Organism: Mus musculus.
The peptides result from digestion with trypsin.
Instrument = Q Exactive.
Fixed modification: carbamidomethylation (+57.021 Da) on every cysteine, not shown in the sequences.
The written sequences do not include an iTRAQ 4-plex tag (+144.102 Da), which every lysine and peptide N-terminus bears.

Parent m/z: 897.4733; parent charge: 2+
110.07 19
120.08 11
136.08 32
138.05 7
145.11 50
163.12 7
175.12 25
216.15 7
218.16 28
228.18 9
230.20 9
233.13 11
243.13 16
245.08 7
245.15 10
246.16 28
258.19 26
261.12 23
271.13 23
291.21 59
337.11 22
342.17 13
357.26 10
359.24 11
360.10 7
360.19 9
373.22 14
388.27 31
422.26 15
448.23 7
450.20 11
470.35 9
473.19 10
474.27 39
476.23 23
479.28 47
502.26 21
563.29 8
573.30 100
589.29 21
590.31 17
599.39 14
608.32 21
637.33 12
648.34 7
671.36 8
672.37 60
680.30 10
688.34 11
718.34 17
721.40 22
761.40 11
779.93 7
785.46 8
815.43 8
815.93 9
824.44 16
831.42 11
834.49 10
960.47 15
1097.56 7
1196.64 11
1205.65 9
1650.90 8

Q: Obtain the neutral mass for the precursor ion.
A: The m/z less the proton mass (1.00728), all multiplied by 2, is 1792.932 Da.

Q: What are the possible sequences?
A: TLN[Deamidated]DELEIIEGMK [confident]

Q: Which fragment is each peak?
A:
y1: 291.21
whole tag: 145.11
y3: 479.28
b3: 474.27
b1: 246.16
a1: 218.16
y5: 721.40
b4: 589.29
y4: 608.32
y4-H2O: 590.31
b5: 718.34
b7: 960.47
y2: 422.26
b6: 831.42
b2: 359.24
y6: 834.49
int LN[Deamidated]DE: 473.19
int N[Deamidated]DE: 360.10

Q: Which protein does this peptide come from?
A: 60 kDa heat shock protein, mitochondrial (Hspd1, P63038), residues 206 to 218.

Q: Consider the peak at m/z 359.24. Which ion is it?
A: m/z 359.24 is due to b2, that is, the first 2 residues (TL), charge 1+.

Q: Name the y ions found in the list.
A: y1, y2, y3, y4, y5 and y6.

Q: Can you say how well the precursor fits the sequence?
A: Referenced to the computed m/z of 897.4759, the error is -2.9 ppm.